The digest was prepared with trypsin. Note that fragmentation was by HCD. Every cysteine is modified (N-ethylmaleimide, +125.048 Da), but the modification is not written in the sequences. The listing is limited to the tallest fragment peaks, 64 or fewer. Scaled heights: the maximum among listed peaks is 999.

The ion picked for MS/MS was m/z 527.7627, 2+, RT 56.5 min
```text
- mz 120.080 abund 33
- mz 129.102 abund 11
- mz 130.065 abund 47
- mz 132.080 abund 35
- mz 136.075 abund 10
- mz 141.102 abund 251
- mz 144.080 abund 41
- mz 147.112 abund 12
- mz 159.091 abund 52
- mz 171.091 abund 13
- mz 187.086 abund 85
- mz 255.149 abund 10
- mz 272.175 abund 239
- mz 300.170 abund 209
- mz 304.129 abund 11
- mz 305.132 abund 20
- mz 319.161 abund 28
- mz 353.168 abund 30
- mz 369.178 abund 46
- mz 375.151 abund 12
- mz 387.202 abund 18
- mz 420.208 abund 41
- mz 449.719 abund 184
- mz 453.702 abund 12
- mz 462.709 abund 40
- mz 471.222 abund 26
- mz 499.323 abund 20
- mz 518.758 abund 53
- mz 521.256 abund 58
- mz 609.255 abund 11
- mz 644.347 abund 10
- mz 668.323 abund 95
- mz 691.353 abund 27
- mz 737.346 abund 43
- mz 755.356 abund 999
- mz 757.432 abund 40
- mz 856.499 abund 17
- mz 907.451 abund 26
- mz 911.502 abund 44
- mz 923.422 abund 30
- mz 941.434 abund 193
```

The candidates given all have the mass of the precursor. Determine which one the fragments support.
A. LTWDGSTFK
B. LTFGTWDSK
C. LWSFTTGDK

C
Tally of matched b and y ions: 3 for A, 3 for B and 10 for C.

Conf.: confident
Fragment ions: {"y7": 755.36, "a2": 272.18, "b2": 300.17, "y8": 941.43, "y6": 668.32, "y5": 521.26, "p-18(2+)": 518.76, "imm(W)": 159.09, "y7-18(2+)": 369.18, "y7-18": 737.35, "y4": 420.21, "y8-17(2+)": 462.71, "imm(F)": 120.08, "y8-18": 923.42, "y3": 319.16, "y8(2+)": 471.22, "b3": 387.20, "internal TTGD": 375.15, "y1": 147.11, "y1-18": 129.10}